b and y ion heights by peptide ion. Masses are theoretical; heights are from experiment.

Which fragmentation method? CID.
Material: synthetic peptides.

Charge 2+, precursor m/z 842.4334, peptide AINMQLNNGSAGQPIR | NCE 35
299.17 6 b3
385.26 100 y3
430.21 4 b4
513.31 15 y4
558.27 13 b5
570.34 49 y5
627.83 3 y12^2
641.37 36 y6
671.35 28 b6
693.35 12 y13^2
728.40 14 y7
750.37 25 y14^2
785.40 47 b7
806.91 5 y15^2
899.44 43 b8
956.46 6 b9
1013.51 60 y10
1043.49 20 b10
1114.53 16 b11
1126.60 44 y11
1171.55 11 b12
1254.65 23 y12
1299.61 81 b13
1385.70 9 y13
1396.66 1 b14
1509.75 28 b15

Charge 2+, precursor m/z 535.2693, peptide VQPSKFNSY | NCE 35
182.08 2 y1
228.13 33 b2
421.71 7 y7^2
444.73 8 b8^2
485.74 1 y8^2
842.40 100 y7
888.46 2 b8

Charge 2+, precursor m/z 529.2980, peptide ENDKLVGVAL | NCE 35
203.14 89 y2
244.09 2 b2
302.21 2 y3
359.23 43 y4
407.76 3 y8^2
428.23 16 b8^2
458.30 15 y5
463.75 100 b9^2
464.78 7 y9^2
487.21 1 b4
571.38 3 y6
600.30 6 b5
699.37 26 b6
756.39 3 b7
814.50 8 y8
855.46 72 b8
926.49 10 b9
928.55 2 y9

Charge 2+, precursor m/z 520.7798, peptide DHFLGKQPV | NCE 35
215.14 79 y2
236.15 6 y4^2
253.09 49 b2
343.20 8 y3
349.68 2 b6^2
394.74 2 y7^2
400.16 52 b3
413.71 6 b7^2
462.24 92 b8^2
463.27 29 y8^2
471.29 29 y4
513.25 25 b4
528.31 17 y5
570.27 16 b5
641.40 33 y6
698.36 35 b6
788.47 68 y7
826.42 100 b7
923.47 13 b8

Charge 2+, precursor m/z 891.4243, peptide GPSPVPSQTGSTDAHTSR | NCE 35
339.17 1 b4
363.20 4 y3
438.23 13 b5
500.26 6 y4
571.29 23 y5
622.32 2 b7
624.28 1 y12^2
672.81 82 y13^2
686.32 5 y6
722.34 2 y14^2
750.38 4 b8
760.85 1 b16^2
770.87 56 y15^2
787.37 3 y7
804.37 1 b17^2
814.39 16 y16^2
851.43 5 b9
862.91 2 y17^2
874.40 7 y8
931.42 18 y9
1032.47 18 y10
1160.53 4 y11
1211.55 9 b13
1247.56 4 y12
1282.59 3 b14
1344.61 100 y13
1419.65 4 b15
1443.68 2 y14
1520.70 2 b16
1540.73 4 y15
1607.73 2 b17
1627.77 2 y16

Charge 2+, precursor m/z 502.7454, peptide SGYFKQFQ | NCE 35
145.06 2 b2
147.08 6 y1
275.65 3 y4^2
308.12 38 b3
356.18 3 b6^2
422.20 37 y3
430.72 82 y6^2
455.19 14 b4
459.23 9 y7^2
550.30 44 y4
583.29 17 b5
697.37 100 y5
858.41 26 b7
860.43 19 y6
917.45 2 y7

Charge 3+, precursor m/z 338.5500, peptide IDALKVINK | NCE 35
229.12 9 b2
237.16 4 y4^2
261.16 1 y2
300.16 2 b3
301.21 1 y5^2
320.71 1 b6^2
357.75 3 y6^2
374.24 3 y3
393.27 53 y7^2
413.24 10 b4
450.78 100 y8^2
473.31 2 y4